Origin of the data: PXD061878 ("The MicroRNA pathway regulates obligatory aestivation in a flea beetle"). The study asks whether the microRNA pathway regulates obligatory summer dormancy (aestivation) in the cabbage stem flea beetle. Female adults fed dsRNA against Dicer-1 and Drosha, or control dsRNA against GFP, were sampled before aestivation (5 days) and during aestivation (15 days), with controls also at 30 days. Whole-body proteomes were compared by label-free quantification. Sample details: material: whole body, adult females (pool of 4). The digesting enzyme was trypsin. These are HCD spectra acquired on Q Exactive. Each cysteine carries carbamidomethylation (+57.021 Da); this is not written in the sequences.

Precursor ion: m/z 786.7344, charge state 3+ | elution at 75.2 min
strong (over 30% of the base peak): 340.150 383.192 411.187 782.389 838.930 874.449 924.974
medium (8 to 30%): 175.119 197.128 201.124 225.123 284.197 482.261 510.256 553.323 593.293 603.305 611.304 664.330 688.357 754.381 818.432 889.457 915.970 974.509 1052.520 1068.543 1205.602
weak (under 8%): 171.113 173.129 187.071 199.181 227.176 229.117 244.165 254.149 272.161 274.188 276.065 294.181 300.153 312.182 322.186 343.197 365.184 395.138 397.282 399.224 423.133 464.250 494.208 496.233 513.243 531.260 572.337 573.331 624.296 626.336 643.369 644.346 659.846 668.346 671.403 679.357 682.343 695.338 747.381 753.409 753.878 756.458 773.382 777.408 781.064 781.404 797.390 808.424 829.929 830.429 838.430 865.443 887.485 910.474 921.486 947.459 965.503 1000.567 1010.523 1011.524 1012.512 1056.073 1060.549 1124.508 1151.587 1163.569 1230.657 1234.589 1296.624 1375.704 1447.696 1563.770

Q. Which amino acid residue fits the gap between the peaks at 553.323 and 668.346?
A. Here the gap is 115.023, a match for aspartate (D) with its residue mass of 115.027.

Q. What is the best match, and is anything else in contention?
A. [-17.0265]-QLDAVTAIGMGLHGTLEDQLHR
Chance of being right: 99%
Close rivals: none close

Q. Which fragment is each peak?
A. 171.113 internal-AV, 173.129 internal-VT-28, 175.119 y_1, 187.071 internal-DA, 197.128 a_2, 201.124 internal-VT, 225.123 b_2, 229.117 internal-LD, 254.149 internal-AVT-18, 272.161 internal-AVT, 300.153 internal-LDA, 312.182 y_2, 340.150 b_3, 343.197 internal-AVTA, 383.192 a_4, 399.224 internal-LDAV, 411.187 b_4, 482.261 a_5, 510.256 b_5, 553.323 y_4, 593.293 b_6-18, 603.305 y_10^2, 611.304 b_6, 659.846 y_11^2, 664.330 b_7-18, 668.346 y_5, 679.357 y_12-18^2, 682.343 b_7, 688.357 y_12^2, 753.878 y_13^2, 754.381 y_13^2 isotope, 773.382 y_14-18^2, 777.408 b_8-18, 781.064 precursor-17^3, 781.404 b_16^2, 782.389 y_14^2, 797.390 y_6, 829.929 y_15-18^2, 830.429 y_15-18^2 isotope, 838.930 y_15^2, 865.443 y_16-18^2, 874.449 y_16^2, 910.474 y_7, 915.970 y_17-18^2, 924.974 y_17^2, 965.503 y_18-18^2, 974.509 y_18^2, 1011.524 y_8, 1068.543 y_9, 1205.602 y_10, 1375.704 y_12, 1563.770 y_14

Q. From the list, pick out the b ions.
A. b2, b3, b4, b5, b6, b7 and b16.

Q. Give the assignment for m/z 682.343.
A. The annotation at m/z 682.343 is b_7, which stands for the first 7 residues (QLDAVTA), charge 1+.

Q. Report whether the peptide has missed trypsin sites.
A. Count: 0.

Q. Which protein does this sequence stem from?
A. Alpha-actinin, sarcomeric (PSYICH_LOCUS5733, A0A9P0CRR4), residues 696 to 717.